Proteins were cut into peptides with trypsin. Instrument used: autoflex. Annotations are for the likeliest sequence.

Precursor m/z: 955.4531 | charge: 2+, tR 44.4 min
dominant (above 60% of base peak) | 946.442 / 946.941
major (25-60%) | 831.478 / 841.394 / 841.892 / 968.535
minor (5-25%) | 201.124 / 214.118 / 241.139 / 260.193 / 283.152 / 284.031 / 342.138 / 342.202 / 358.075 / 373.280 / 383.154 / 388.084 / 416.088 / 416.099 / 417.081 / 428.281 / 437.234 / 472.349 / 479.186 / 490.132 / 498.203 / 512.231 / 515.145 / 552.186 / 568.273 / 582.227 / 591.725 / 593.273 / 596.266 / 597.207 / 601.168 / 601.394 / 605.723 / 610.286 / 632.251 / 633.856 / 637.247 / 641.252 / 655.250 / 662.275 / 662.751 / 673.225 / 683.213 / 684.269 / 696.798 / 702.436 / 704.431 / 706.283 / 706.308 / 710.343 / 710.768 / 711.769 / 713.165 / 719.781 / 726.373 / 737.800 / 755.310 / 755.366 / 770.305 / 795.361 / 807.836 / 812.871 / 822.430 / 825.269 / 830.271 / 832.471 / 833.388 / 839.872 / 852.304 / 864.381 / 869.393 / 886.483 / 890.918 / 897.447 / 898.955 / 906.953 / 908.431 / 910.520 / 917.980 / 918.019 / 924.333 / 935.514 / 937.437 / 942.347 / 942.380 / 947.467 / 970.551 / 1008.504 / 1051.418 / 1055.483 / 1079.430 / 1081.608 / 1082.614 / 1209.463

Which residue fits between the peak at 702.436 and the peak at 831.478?
Between the peaks lies a gap of 129.042, matching glutamate (E), for which the residue mass is 129.043.

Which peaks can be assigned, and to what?
  201.124 a2
  260.193 y2
  342.202 internal-EVL
  373.280 y3
  383.154 b4-H2O
  472.349 y4
  601.394 y5
  633.856 y11^2+
  655.250 b11^2+
  683.213 b6-H2O
  702.436 y6
  710.768 b12-H2O^2+
  719.781 b12^2+
  755.366 y12^2+
  812.871 y13^2+
  831.478 y7
  841.394 y14^2+
  841.892 y14^2+ iso1
  890.918 y15^2+
  924.333 b8-H2O
  942.347 b8
  946.442 precursor-H2O^2+
  946.941 precursor-NH3^2+
  968.535 y8
  1051.418 a9
  1079.430 b9
  1081.608 y9

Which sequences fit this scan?
EVGDY(+79.97)GQLHETEVLLK
How sure: 0.99